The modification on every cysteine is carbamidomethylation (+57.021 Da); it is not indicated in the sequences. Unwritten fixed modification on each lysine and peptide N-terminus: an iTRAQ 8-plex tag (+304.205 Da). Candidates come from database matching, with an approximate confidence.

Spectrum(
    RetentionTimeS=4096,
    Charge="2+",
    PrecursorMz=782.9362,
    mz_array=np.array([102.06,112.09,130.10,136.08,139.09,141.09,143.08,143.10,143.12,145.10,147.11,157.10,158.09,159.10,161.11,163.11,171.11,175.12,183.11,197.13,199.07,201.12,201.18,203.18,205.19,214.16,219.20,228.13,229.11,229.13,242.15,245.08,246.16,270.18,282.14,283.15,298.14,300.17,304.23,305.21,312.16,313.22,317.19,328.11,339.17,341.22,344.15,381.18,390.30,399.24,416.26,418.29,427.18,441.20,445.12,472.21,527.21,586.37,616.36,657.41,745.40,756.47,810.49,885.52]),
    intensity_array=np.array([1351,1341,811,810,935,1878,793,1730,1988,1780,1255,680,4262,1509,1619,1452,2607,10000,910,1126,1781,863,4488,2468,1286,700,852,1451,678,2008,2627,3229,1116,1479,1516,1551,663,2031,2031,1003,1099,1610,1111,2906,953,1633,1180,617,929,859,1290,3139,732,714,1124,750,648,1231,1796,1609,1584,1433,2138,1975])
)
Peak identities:
175.12 y1
246.16 y2
317.19 y3
416.26 y4
586.37 y6
657.41 y7
756.47 y8
885.52 y9
418.29 b1
158.09 y1-NH3
229.13 y2-NH3
300.17 y3-NH3
399.24 y4-NH3
616.36 b3-CH4SO
745.40 b4-CH4SO
228.13 internal-VAG
242.15 internal-AGI
270.18 internal-GIV
341.22 internal-VAGI
344.15 internal-DEV
102.06 imm(E)
112.09 imm(R-NH3)
305.21 cleaved tag
Suggested sequence: LM[Oxidation]DEVAGIVAAR
How sure: firm
Modifications: oxidation on M2 | Chemical formula: C60[13C]7H117N18[15N]O21S | Calculated monoisotopic mass: 1563.8597 Da | Mass error: -1.2 ppm | Bonds covered: 9 of 11 | Protein match: Cytosolic acyl coenzyme A thioester hydrolase (Acot7, Q64559) | Protein positions: 254-265 | Order not shown by the fragments: M2-D3, G7-I8

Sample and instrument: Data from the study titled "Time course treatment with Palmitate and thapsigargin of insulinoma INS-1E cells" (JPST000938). This sample is of Rattus rattus origin. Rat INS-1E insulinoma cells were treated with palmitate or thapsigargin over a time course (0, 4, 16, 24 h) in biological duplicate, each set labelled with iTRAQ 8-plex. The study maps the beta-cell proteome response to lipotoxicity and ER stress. The sample: material: INS-1E insulinoma cells; strain: INS-1E. Protease: trypsin. Fragmentation was carried out by HCD, with LTQ Orbitrap Velos as the instrument.